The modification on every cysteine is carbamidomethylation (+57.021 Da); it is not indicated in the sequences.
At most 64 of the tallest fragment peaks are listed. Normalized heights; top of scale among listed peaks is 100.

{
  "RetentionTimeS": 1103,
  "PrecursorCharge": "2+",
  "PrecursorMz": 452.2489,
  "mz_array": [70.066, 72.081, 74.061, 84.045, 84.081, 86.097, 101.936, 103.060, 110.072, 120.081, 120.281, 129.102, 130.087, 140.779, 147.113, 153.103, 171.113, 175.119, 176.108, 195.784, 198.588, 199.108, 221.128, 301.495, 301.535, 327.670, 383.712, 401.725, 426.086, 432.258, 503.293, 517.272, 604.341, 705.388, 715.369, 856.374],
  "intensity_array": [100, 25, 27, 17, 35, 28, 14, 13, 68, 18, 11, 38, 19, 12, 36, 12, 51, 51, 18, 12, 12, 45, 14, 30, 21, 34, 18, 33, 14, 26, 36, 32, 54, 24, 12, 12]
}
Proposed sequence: TPTTAASVR
How sure: almost certain, 99%
Modifications: none | Elemental formula: C37H66N12O14 | Calculated monoisotopic mass: 902.4821 Da | Explained intensity: 46% | Backbone bonds with an ion: 6 of 8 | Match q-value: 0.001 | Order taken from the database: A6-V8
Marked peaks: imm(P) = 70.07 | y6 = 604.34 | y1 = 175.12 | a2 = 171.11 | b2 = 199.11 | y5 = 503.29 | y8^2+ = 401.73 | a1 = 74.06 | y4 = 432.26 | imm(V) = 72.08 | y7 = 705.39

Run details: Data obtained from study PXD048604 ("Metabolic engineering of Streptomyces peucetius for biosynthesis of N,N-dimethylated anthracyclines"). Source species: Streptomyces peucetius subsp. caesius. Proteins were proteolysed with trypsin. Instrument: Q Exactive HF (fragmentation by HCD).